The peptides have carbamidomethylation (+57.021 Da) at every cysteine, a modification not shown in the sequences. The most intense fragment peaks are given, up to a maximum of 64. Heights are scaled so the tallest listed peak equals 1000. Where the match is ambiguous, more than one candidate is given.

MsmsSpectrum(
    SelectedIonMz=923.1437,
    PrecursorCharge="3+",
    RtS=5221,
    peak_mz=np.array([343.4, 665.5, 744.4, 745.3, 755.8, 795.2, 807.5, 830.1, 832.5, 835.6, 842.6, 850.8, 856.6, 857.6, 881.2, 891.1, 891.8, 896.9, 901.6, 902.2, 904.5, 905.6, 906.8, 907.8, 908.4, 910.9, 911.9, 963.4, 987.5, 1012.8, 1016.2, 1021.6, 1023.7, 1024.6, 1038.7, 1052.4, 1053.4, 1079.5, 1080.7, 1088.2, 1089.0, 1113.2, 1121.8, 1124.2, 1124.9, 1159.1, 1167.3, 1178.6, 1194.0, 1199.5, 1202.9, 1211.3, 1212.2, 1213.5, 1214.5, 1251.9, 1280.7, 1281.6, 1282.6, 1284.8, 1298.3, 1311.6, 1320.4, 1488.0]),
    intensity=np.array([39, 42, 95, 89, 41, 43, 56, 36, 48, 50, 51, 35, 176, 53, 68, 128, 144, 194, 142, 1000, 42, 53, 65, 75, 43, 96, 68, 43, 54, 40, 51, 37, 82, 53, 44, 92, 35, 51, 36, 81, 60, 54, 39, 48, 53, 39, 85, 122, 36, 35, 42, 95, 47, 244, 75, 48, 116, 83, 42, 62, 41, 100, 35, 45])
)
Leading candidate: SLFSSAENEPPVPLVGNWRPPQPVK with a sodium ion in place of a proton (+21.982 Da) (unlocalised) (prob. 40%)
Observed mass: 2766.409 Da
Assignments: b22^2 = 1213.5, y23^3 = 856.6, y16^2 = 891.1, y10 = 1178.6, b12 = 1280.7, b24^2 = 1311.6, b7 = 744.4, b19^2 = 1052.4, y21^2 = 1167.3, b12 iso1 = 1281.6, y19^2 = 1088.2, b17^2 = 881.2, b9 = 987.5, y15^2 = 842.6, y13 = 1488.0, y6 = 665.5, y18^2 = 1012.8, y3 = 343.4, y9 = 1121.8

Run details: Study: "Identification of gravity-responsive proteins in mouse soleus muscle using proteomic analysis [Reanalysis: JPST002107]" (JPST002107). Source species: Mus musculus. Sample conditions: strain: C57BL/6J; material: soleus muscle; treatment: hypergravity. Digest: trypsin. Source instrument: LTQ Orbitrap Elite. Fragment masses are of low resolution, good to about 0.5 m/z.